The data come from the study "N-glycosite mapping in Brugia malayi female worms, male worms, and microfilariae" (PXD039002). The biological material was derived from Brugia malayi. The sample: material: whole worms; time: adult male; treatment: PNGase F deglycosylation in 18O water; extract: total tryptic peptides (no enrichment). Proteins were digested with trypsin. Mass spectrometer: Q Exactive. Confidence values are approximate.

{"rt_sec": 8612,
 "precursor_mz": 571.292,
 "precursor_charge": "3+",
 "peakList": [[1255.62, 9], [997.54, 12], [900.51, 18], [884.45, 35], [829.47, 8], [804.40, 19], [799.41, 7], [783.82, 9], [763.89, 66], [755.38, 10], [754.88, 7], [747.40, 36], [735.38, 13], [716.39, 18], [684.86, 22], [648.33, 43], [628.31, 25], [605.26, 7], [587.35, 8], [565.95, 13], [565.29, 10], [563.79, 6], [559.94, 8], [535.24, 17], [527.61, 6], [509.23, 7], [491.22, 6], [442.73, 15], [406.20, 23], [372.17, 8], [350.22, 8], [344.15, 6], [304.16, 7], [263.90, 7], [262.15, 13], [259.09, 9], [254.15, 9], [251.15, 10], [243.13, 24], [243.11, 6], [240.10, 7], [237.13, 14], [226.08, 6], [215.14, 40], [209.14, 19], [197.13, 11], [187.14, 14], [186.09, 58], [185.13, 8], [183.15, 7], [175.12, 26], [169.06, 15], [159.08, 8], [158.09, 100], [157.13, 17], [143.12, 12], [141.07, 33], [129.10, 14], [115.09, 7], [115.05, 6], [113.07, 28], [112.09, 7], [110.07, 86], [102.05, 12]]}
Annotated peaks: y1 = 175.12 | y4 = 406.20 | y5 = 535.24 | y6 = 648.33 | y7 = 747.40 | y8 = 884.45 | y8++ = 442.73 | y9 = 997.54 | y10++ = 563.79 | y11 = 1255.62 | y11++ = 628.31 | y12++ = 684.86 | y13++ = 735.38 | y14++ = 763.89 | y15++ = 799.41 | b2 = 186.09 | b3 = 243.11 | b4 = 344.15 | y14-H2O++ = 754.88 | b2-NH3 = 169.06 | b3-NH3 = 226.08 | a2 = 158.09 | parent-H2O+++ = 565.29 | internal-GT-H2O = 141.07 | internal-GT = 159.08 | internal-TI-CO = 187.14 | internal-TI-H2O = 197.13 | internal-HV-CO = 209.14 | internal-TI = 215.14 | internal-HV = 237.13 | internal-IE = 243.13 | internal-IH = 251.15 | internal-EE = 259.09 | internal-IHV = 350.22 | internal-IEE = 372.17 | internal-EEIH = 509.23 | imm E = 102.05 | imm H = 110.07 | imm R-NH3 = 112.09 | y14-H2O++ iso1 = 755.38
Peptide matches:
- NAGTIEEIHVLESSGR (confidence 99%)
Monoisotopic mass: 1710.8537 Da
Matched intensity: 77%
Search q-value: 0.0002
Neutral mass: 1710.854 Da